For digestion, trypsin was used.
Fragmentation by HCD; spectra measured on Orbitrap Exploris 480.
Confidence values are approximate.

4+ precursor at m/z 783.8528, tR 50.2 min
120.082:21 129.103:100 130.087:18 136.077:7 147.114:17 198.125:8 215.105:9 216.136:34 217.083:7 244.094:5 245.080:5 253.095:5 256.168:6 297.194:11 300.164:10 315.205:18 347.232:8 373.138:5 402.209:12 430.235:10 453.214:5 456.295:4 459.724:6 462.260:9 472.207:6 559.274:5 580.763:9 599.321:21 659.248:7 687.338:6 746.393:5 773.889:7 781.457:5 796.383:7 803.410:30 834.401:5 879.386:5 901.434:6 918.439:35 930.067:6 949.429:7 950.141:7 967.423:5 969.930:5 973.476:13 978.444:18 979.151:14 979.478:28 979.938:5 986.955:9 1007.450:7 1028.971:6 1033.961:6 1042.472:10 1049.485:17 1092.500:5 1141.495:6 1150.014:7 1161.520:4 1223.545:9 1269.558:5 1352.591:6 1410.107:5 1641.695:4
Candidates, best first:
1. SKVDEQFDQLERDYSDQMDGFHDSIK (confidence 0.99)
Elemental formula: C133H198N36O50S; Calculated mass: 3131.3778 Da; Mass error: +1.4 ppm; Measured neutral mass: 3131.382 Da; Order taken from the database: S1-K2, Q9-D16, S24-I25
Assigned peaks:
- y1, 147.114
- y3, 347.232
- y4, 462.260
- y5, 599.321
- y5++, 300.164
- y6, 746.393
- y7, 803.410
- y7++, 402.209
- y8, 918.439
- y8++, 459.724
- y9, 1049.485
- y18++, 1092.500
- y19++, 1150.014
- y20++, 1223.545
- b2, 216.136
- b3, 315.205
- b4, 430.235
- b5, 559.274
- b6, 687.338
- b7, 834.401
- b8, 949.429
- b16++, 978.444
- b17++, 1042.472
- y1-H2O, 129.103
- y1-NH3, 130.087
- y10-NH3++, 580.763
- y19-NH3++, 1141.495
- b2-H2O, 198.125
- b3-H2O, 297.194
- b16-NH3++, 969.930
- b17-NH3++, 1033.961
- int VD, 215.105
- int DE-CO, 217.083
- int DQ, 244.094
- int DE, 245.080
- int HD, 253.095
- int DEQ, 373.138
- int HDSI, 453.214
- int VDEQ, 472.207
- Imm-F, 120.082
- Imm-Y, 136.077